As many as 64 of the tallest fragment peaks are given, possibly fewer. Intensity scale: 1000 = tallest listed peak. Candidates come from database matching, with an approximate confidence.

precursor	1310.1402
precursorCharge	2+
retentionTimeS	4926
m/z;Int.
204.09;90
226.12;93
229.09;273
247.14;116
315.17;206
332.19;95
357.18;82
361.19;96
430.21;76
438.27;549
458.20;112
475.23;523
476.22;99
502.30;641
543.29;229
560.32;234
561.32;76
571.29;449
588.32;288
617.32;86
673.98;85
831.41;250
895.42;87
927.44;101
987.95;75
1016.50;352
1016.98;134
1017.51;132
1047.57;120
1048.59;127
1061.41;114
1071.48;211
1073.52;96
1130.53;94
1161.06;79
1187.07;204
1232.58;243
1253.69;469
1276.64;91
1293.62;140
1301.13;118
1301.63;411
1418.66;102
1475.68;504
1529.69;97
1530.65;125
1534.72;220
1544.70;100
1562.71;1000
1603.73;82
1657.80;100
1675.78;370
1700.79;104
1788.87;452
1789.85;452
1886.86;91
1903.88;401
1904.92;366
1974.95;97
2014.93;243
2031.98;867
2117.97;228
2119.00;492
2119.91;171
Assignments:
  332.19 y3
  502.30 y5
  617.32 y6
  1016.50 y9
  1232.58 y11
  1418.66 y13
  1475.68 y14
  1562.71 y15
  1675.78 y16
  1788.87 y17
  1903.88 y18
  1974.95 y19
  987.95 y19^2
  2031.98 y20
  1187.07 y23^2
  247.14 b2
  361.19 b3
  475.23 b4
  588.32 b5
  831.41 b8
  1603.73 b16
  2117.97 b20
  315.17 y3-NH3
  1544.70 y15-H2O
  1657.80 y16-H2O
  1886.86 y18-NH3
  2014.93 y20-NH3
  458.20 b4-NH3
  571.29 b5-NH3
  927.44 b9-NH3
  1700.79 b17-NH3
  560.32 a5
  1301.13 parent-H2O^2
  1301.63 parent-NH3^2
  229.09 int(NN)
  357.18 int(IGAD)
Putative IDs:
1. VFNNIGADLLSGGESENREDGLQGK, 99%
Modifications: none
Theoretical neutral mass: 2618.2572 Da
Share of listed intensity explained: 65%
Protein: SCY1-like protein 2 (Scyl2, A0A0G2JVC2)
Species: Rattus norvegicus
Precursor neutral mass: 2618.266 Da

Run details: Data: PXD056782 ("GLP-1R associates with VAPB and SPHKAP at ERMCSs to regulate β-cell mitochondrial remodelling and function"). Species sampled: Rattus norvegicus. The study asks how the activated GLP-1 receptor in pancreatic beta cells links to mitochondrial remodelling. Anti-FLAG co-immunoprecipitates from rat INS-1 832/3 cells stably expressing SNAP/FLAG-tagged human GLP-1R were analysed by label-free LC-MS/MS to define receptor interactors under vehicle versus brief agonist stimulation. The sample: material: beta cell line (insulinoma cells); extract: anti-FLAG co-immunoprecipitate, on-bead tryptic digest. Cleaved with trypsin. Instrument: Q Exactive, HCD.